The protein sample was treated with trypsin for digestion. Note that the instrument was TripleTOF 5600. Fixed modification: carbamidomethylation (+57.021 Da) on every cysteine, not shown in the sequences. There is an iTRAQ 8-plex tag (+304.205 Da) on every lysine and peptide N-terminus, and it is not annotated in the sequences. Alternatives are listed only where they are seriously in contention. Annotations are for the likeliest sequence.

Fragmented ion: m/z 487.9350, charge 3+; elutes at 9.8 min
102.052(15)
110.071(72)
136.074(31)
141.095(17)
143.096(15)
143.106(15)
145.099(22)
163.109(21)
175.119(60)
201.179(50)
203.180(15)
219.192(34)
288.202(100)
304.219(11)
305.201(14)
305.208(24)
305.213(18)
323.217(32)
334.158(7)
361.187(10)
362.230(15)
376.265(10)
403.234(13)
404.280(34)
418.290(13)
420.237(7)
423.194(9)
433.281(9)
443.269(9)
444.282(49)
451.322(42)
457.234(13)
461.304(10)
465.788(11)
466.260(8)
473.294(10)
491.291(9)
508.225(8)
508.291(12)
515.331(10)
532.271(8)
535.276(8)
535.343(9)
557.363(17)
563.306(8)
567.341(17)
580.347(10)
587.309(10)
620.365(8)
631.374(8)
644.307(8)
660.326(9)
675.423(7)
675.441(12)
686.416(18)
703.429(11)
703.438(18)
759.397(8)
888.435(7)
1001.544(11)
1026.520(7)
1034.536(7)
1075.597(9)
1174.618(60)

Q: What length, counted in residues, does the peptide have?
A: Residue count: 9.

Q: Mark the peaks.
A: 175.119 (y1), 288.202 (y2), 305.213 (tag ion), 403.234 (y3), 465.788 (b5^2), 532.271 (y4), 557.363 (b2-NH3), 660.326 (y5), 675.441 (a3), 686.416 (b3-NH3), 703.438 (b3), 759.397 (y6), 888.435 (y7), 1001.544 (y8), 1174.618 (b7)

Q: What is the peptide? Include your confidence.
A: RIEVQEDLR [confident, 99%]

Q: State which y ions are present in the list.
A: y1, y2, y3, y4, y5, y6, y7 and y8.

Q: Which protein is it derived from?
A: Peroxisomal membrane protein PEX14 (Ahy_A01g001958, A0A445EQ38), residues 394 to 402.

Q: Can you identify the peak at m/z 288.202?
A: The annotation at m/z 288.202 is y2, which stands for the last 2 residues (LR), charge 1+.

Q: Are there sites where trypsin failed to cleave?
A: Missed cleavage count: 1; located after R1.